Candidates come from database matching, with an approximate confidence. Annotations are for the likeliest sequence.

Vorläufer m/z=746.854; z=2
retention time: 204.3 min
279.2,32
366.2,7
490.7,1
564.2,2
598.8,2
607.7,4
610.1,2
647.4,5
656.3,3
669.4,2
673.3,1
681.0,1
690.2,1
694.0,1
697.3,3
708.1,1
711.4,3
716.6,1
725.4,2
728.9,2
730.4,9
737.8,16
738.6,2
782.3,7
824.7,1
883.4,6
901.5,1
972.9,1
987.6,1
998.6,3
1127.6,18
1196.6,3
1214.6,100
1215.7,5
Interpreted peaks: 279.2: y2 +PY, 366.2: y3 +S, 610.1: y5 +DE, 711.4: y6 +T, 669.4: b3 +(tmt)-YFE, 782.3: b4 +I, 883.4: b5 +T, 998.6: b6 +D, 1127.6: b7 +E, 1214.6: b8 +S, 1196.6: b8-H2O, 737.8: prec-H2O^2, 1215.7: b8 isotope
Best hit: (tmt)-YFEITDESPY (0.99)
Elemental formula: C67[13C]4H98N11[15N]O23
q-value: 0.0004
From protein: Coronin (Coro1c, A6J220)
Location: 292-301
Species: Rattus norvegicus
Observed mass: 1491.693 Da
Termini: one end was not made by the enzyme
Residues the ladder does not order: Y1-E3, P9-Y10

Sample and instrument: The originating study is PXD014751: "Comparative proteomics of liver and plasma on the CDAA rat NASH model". Sample from Rattus norvegicus. Conditions of this sample: strain: Han Wistar (RjHan:WI); time: 12 weeks on diet; diet: CDAA and CSAA animals mixed in one TMT plex. The digesting enzyme was trypsin. Spectra were acquired by CID fragmentation; the instrument was Orbitrap Fusion Lumos. Expect fragment mass errors of up to 0.5 m/z.